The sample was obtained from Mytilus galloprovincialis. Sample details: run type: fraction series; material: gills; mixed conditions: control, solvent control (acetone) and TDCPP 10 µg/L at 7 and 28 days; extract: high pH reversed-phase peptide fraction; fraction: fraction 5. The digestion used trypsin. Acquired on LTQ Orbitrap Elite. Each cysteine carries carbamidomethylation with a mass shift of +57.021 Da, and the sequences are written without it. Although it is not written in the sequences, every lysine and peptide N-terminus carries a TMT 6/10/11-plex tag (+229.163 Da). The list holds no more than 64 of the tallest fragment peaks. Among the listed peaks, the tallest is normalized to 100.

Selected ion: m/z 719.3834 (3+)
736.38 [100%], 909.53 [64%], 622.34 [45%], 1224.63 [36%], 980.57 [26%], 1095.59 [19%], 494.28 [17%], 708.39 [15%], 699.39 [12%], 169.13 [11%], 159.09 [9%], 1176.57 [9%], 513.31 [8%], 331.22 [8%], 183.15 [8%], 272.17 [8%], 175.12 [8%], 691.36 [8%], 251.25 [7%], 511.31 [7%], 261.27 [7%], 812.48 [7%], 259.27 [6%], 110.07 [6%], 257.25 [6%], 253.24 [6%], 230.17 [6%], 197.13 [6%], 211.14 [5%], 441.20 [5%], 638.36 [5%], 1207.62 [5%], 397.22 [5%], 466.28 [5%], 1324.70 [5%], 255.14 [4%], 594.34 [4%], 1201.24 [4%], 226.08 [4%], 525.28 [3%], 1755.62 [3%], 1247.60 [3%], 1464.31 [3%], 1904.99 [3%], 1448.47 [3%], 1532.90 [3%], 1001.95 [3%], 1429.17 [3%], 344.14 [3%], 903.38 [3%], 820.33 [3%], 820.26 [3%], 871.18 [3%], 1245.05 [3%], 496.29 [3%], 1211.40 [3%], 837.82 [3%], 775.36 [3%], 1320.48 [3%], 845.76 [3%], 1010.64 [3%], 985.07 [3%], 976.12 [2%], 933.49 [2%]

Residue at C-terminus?
It is arginine (R).

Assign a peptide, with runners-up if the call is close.
TYQNPVEDAPLWQLPR
ID confidence: very strong
Other possibilities: -

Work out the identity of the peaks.
159.09 immonium W, 169.13 int(PV-CO), 175.12 y1+, 183.15 int(PL-CO), 197.13 int(PV), 211.14 int(PL), 230.17 tag ion, 255.14 y2-NH3+, 272.17 y2+, 331.22 b1+, 344.14 int(VED), 397.22 int(PLW), 441.20 int(PVED), 466.28 a2+, 494.28 b2+, 496.29 y4-NH3+, 513.31 y4+, 525.28 int(PLWQ), 594.34 a3+, 622.34 b3+, 638.36 int(PLWQL), 699.39 y5+, 708.39 a4+, 736.38 b4+, 812.48 y6+, 909.53 y7+, 980.57 y8+, 1095.59 y9+, 1176.57 b8+, 1207.62 y10-NH3+, 1224.63 y10+, 1247.60 b9+

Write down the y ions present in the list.
y1, y2, y4, y5, y6, y7, y8, y9 and y10.

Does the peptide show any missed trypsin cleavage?
Missed sites: 0.

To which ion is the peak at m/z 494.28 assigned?
It is b2+ at m/z 494.28: the first 2 residues (TY), charge 1+.

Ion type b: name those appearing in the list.
b1, b2, b3, b4, b8 and b9.